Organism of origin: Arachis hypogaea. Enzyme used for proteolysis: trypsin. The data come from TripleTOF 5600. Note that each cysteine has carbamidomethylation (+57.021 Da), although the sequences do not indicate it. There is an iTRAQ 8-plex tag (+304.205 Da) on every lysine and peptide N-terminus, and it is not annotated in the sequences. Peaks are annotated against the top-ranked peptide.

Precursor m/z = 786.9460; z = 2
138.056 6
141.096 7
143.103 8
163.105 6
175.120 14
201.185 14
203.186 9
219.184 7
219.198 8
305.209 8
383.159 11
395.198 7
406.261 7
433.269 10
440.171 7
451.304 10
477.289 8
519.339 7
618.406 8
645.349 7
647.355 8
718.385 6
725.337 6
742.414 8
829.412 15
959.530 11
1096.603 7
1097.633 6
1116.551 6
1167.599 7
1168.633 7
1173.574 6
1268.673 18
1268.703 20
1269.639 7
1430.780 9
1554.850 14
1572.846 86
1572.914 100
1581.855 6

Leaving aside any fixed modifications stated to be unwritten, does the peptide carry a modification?
No reportable modification.

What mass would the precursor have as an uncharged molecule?
Computed: 1571.877 Da. Method: (m/z − 1.00728) × 2.

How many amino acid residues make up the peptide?
Number of residues: 11.

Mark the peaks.
y1 175.120, b1 406.261, b2 477.289, y5 647.355, y6 718.385, b4 742.414, y8 959.530, y9 1096.603, b9-17 1268.673

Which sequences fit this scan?
TAHQLAMEVIR
ID confidence: 0.99

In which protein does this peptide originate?
Sulfite reductase [ferredoxin], chloroplastic (Ahy_B03g067018, A0A445A5G2), residues 666 to 676.

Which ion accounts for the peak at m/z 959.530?
m/z 959.530: y8, the last 8 residues (QLAMEVIR), charge 1+.